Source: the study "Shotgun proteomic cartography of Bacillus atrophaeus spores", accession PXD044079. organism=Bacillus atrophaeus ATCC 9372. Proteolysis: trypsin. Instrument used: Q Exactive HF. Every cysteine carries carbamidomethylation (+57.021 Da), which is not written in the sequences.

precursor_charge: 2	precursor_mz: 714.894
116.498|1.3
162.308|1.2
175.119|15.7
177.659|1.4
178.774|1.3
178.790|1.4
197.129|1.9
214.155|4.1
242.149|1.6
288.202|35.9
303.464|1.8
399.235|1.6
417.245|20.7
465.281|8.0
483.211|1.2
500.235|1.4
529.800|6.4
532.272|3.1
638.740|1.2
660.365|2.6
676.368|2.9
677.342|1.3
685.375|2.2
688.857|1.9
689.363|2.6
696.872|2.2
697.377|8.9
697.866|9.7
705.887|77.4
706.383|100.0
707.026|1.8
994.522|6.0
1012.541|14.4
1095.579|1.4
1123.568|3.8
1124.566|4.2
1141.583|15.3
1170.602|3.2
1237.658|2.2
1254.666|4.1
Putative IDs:
* QIEEIRKDELR | almost certain, 99%
Explained intensity: 87%
Backbone bonds with an ion: 8 of 10
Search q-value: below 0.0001
Protein: Electron carrier protein (BATR1942_02915, A0ABN3Z7X8)
Location: 51-61
Organism: Bacillus atrophaeus
Observed mass: 1427.773 Da
Peak assignments:
116.498|1.3 unassigned
162.308|1.2 unassigned
175.119|15.7 y1
177.659|1.4 unassigned
178.774|1.3 unassigned
178.790|1.4 unassigned
197.129|1.9 unassigned
214.155|4.1 a2
242.149|1.6 b2
288.202|35.9 y2
303.464|1.8 unassigned
399.235|1.6 y3-H2O
417.245|20.7 y3
465.281|8.0 y7++
483.211|1.2 b4-NH3
500.235|1.4 b4
529.800|6.4 y8++
532.272|3.1 y4
638.740|1.2 unassigned
660.365|2.6 y5
676.368|2.9 unassigned
677.342|1.3 unassigned
685.375|2.2 unassigned
688.857|1.9 unassigned
689.363|2.6 unassigned
696.872|2.2 unassigned
697.377|8.9 unassigned
697.866|9.7 unassigned
705.887|77.4 parent-H2O++
706.383|100.0 parent-NH3++
707.026|1.8 unassigned
994.522|6.0 b8-H2O
1012.541|14.4 b8
1095.579|1.4 unassigned
1123.568|3.8 b9-H2O
1124.566|4.2 b9-NH3
1141.583|15.3 b9
1170.602|3.2 y9-NH3
1237.658|2.2 unassigned
1254.666|4.1 b10